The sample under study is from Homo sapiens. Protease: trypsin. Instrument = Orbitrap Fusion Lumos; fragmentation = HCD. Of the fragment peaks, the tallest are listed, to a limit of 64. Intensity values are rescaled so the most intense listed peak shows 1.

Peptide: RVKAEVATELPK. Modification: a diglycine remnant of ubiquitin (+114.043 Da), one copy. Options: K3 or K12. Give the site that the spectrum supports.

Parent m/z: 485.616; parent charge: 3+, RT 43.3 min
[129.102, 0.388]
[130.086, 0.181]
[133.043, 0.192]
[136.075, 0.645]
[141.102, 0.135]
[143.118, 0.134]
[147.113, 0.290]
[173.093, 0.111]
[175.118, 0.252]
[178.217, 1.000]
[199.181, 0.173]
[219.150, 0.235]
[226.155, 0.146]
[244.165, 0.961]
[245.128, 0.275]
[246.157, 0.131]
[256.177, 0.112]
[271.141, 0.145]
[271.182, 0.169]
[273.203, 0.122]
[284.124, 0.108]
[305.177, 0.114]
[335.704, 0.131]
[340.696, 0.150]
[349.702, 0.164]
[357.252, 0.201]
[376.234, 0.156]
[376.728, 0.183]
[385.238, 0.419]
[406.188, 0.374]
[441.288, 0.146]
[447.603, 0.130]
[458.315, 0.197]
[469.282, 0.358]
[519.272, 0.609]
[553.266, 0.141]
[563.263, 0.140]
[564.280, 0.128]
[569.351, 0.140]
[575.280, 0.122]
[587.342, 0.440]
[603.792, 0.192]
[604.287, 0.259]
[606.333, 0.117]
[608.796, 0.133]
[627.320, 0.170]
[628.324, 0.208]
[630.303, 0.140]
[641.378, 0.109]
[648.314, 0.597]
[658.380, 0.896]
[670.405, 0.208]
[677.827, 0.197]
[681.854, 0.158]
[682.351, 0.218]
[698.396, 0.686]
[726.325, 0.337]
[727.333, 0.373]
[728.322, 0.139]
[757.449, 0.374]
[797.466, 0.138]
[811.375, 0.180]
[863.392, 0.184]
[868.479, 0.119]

The ion evidence from y2 at 244.165, y6 at 658.380 and b5 at 698.396 matches a modified K3 and not a modification on K12. The location is K3: RVK[GG]AEVATELPK.

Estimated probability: 99%
Annotated peaks: y1 +K = 147.11 | y2 +P = 244.17 | y3 +L = 357.25 | y5 +TE = 587.34 | y6 +A = 658.38 | y7 +V = 757.45 | b2 +RV = 256.18 | b4 +K[GG]A = 569.35 | b5 +E = 698.40 | b5^2 = 349.70 | b6 +V = 797.47 | b10^2 = 606.33 | y1-18 = 129.10 | y1-17 = 130.09 | y2-18 = 226.16 | y8-18 = 868.48 | b5-18^2 = 340.70 | a5 = 670.41